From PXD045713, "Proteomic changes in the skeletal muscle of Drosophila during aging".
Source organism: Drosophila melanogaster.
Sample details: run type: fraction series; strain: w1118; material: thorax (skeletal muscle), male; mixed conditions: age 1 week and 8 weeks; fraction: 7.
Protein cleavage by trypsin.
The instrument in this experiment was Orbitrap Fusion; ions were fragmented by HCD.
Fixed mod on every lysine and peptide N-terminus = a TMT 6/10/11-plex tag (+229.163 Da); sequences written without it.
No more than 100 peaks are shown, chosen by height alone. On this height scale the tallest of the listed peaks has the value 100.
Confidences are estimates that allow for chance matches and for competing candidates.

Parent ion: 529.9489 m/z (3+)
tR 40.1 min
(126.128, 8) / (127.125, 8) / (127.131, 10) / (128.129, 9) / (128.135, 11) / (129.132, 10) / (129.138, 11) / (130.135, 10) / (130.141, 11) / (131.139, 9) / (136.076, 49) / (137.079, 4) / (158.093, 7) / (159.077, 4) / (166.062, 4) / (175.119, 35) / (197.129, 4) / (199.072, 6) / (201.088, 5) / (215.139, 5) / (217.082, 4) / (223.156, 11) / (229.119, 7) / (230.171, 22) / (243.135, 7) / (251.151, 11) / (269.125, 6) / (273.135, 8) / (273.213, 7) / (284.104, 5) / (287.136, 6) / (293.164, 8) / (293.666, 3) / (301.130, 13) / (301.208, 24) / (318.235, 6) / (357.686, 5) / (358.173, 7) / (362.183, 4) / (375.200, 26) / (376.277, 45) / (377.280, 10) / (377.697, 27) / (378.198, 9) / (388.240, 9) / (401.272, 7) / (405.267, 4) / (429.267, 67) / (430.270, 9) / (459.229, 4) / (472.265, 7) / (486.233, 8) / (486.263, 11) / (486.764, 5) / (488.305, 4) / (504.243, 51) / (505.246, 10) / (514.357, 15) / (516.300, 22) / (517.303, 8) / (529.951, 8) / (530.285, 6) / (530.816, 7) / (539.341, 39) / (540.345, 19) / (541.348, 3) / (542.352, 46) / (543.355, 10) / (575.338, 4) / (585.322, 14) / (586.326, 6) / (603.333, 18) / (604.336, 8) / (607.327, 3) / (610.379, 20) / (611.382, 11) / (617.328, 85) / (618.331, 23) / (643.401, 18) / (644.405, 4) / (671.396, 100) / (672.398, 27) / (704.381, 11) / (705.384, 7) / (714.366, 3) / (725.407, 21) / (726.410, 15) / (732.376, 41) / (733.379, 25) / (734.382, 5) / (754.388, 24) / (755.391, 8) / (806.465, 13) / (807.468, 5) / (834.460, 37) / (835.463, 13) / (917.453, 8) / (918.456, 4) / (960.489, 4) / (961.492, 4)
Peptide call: AQLEYHLEAER - very strong, 99%
Calculated mass: 1586.8256 Da
Mass error: -0.4 ppm
Bonds covered: 9 of 10
Neutral mass: 1586.825 Da
Residues whose order the peaks leave open: A9-E10
Labelled peaks: {"671.396": "b4", "617.328": "y5", "429.267": "b2", "504.243": "y4", "136.076": "imm. Y", "542.352": "b3", "834.460": "b5", "175.119": "y1", "672.398": "b4 M+1", "377.697": "y6²⁺", "375.200": "y3", "754.388": "y6", "301.208": "b1", "618.331": "y5 M+1", "230.171": "tag ion", "643.401": "a4", "514.357": "a3", "835.463": "b5 M+1", "301.130": "int YH", "806.465": "a5", "486.263": "b6²⁺", "251.151": "int HL", "129.138": "tag reporter", "223.156": "int HL-CO", "130.141": "tag reporter", "128.135": "tag reporter", "127.131": "tag reporter", "129.132": "tag reporter", "505.246": "y4 M+1", "543.355": "b3 M+1", "130.135": "tag reporter", "430.270": "b2 M+1", "131.139": "tag reporter", "128.129": "tag reporter", "378.198": "y6²⁺ M+1", "529.951": "precursor³⁺", "755.391": "y6 M+1", "486.233": "y4-H2O", "273.135": "int YH-CO", "917.453": "y7", "126.128": "tag reporter", "127.125": "tag reporter", "158.093": "y1-NH3", "243.135": "int LE", "358.173": "y3-NH3", "401.272": "a2", "273.213": "a1", "530.285": "precursor³⁺ M+1", "287.136": "y2-NH3", "486.764": "b6²⁺ M+1", "215.139": "int LE-CO", "201.088": "int EA", "807.468": "a5 M+1", "644.405": "a4 M+1", "137.079": "imm. Y M+1", "918.456": "y7 M+1", "459.229": "y7²⁺", "607.327": "b8²⁺"}